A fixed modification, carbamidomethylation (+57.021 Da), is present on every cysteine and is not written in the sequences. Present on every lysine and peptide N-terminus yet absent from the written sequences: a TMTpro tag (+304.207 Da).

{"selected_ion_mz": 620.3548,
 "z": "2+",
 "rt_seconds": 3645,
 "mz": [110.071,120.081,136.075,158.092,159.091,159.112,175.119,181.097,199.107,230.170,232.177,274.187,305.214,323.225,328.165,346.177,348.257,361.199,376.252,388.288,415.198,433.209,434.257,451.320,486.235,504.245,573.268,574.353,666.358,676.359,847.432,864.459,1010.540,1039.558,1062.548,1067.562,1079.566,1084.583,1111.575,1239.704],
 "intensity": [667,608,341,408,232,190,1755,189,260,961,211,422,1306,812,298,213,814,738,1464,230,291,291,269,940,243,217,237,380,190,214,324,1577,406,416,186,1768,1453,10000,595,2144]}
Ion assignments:
y(1) 175.119
y(2) 274.187
y(6) 666.358
y(8) 864.459
b(1) 376.252
b(3) 574.353
y(1)-NH3 158.092
y(8)-NH3 847.432
a(1) 348.257
precursor 1239.704
internal-PTF-H2O 328.165
internal-PTF 346.177
internal-PTFS 433.209
internal-PTFSA 504.245
imm F 120.081
whole tag 305.214
Possible identities:
- APTFSASVR: 0.99
Calculated mass: 1238.6944 Da
Precursor error: +0.5 ppm
Bond coverage: 4 of 8
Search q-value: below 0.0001
Protein match: Apoptotic chromatin condensation inducer in the nucleus (Acin1, Q9JIX8)
Organism: Mus musculus
Neutral mass: 1238.695 Da
Order not fixed by the main ion series: P2-T3, F4-S7

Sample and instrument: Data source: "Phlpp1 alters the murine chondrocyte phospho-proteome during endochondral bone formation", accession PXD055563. Sampled organism(s): Mus musculus. Proteins were proteolysed with trypsin. Analysis was carried out on Orbitrap Fusion Lumos.